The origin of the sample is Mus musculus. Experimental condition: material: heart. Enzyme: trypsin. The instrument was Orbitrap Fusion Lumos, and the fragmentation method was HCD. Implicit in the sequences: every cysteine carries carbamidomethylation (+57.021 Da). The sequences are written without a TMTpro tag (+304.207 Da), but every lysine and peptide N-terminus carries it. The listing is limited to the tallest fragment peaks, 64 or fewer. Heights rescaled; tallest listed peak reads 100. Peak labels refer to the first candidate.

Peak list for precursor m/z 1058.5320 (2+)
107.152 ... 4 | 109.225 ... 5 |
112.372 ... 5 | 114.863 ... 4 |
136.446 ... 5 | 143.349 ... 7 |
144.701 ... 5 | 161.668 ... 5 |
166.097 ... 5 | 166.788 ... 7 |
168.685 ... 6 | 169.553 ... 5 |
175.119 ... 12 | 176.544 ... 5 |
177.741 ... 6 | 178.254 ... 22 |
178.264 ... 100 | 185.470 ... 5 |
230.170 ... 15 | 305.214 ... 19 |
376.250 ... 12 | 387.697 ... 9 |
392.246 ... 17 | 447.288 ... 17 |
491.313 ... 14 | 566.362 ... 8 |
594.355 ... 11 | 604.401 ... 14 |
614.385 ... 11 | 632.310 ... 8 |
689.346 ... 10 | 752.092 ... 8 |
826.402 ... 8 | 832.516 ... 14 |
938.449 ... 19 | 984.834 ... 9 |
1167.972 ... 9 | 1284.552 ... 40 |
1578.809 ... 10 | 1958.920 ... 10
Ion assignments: 175.12 y1 +R | 938.45 y8 | 1284.55 y11 +CGE | 392.25 b1 +S | 491.31 b2 +V | 604.40 b3 +L | 832.52 b5 +LD | 305.21 intact tag
Candidate: SVLLDCGEGTFGQLCR
Probability correct: 90%
PTMs: only the fixed ones
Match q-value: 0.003
From protein: Zinc phosphodiesterase ELAC protein 2 (Elac2, Q80Y81)
Organism: Mus musculus
Observed mass: 2115.049 Da